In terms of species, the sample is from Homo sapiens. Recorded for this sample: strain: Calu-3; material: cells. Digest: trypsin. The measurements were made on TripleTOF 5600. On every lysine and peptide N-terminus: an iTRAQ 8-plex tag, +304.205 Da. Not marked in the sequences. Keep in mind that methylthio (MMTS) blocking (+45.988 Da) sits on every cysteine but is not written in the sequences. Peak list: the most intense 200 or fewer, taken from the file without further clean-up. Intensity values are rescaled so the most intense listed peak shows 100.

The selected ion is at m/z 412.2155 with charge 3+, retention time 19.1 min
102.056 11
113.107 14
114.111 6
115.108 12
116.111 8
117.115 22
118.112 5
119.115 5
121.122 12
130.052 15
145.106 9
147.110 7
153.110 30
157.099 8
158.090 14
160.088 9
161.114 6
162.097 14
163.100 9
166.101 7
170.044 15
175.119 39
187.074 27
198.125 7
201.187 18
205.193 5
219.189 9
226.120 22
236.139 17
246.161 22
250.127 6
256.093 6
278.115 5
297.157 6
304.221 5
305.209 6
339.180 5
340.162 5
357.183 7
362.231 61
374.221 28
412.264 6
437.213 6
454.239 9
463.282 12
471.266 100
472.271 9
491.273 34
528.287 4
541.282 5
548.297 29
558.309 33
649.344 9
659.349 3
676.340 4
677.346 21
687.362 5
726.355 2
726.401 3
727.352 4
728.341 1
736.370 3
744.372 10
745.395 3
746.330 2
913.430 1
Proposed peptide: GEGESPQAR
Certainty: very high
Could also be: none close
PTMs: only the fixed ones; Elemental formula: C43[13C]7H83N16[15N]O19; Precursor mass error: -0.8 ppm; Protein's organism: Homo sapiens
Assigned peaks: 471.266: y4+ | 362.231: b1+ | 175.119: y1+ | 491.273: b2+ | 558.309: y5+ | 548.297: b3+ | 374.221: y3+ | 187.074: int. EG | 226.120: int. PQ | 246.161: y2+ | 117.115: reporter | 677.346: b4+ | 236.139: y4++ | 158.090: y1-NH3+ | 113.107: reporter | 121.122: reporter | 463.282: a2+ | 115.108: reporter | 102.056: Imm-E | 744.372: y7+ | 472.271: y4+ isotope | 454.239: y4-NH3+ | 116.111: reporter | 357.183: y3-NH3+ | 198.125: int. PQ-CO | 114.111: reporter | 297.157: int. PQA | 437.213: y8++ | 118.112: reporter | 119.115: reporter | 541.282: y5-NH3+ | 727.352: y7-NH3+ | 726.355: y7-H2O+